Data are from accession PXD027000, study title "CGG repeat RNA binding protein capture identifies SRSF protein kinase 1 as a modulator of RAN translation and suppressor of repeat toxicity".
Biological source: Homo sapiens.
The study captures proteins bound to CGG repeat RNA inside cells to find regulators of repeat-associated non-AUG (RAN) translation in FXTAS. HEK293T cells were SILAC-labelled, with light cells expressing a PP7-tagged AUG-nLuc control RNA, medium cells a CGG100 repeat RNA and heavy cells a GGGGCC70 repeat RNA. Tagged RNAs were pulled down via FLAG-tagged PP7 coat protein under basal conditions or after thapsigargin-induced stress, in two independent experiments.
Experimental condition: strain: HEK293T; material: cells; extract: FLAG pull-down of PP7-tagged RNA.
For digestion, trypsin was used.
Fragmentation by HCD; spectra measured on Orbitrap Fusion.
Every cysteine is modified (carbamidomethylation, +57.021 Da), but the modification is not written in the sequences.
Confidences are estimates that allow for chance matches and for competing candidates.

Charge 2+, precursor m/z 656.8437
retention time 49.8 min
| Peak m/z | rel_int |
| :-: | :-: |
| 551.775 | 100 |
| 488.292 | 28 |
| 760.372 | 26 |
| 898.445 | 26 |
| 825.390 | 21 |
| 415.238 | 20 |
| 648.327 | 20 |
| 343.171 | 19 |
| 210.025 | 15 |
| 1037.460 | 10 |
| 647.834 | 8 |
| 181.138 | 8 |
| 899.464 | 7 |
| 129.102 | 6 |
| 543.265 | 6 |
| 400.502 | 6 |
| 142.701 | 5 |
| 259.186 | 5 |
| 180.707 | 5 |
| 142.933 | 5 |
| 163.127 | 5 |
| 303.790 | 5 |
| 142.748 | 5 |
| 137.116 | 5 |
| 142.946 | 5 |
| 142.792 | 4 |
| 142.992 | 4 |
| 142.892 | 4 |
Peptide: R[+6.0201]LPDAHSDYAR[+6.0201]
Probability: 0.65
Measured neutral mass: 1311.673 Da
Fragment assignments:
* 163.127 = y1-H2O
* 181.138 = y1
* 259.186 = b2-NH3
* 415.238 = y3
* 488.292 = b4
* 647.834 = parent-H2O²⁺
* 648.327 = parent-NH3²⁺
* 825.390 = y7
* 898.445 = b8
* 1037.460 = y9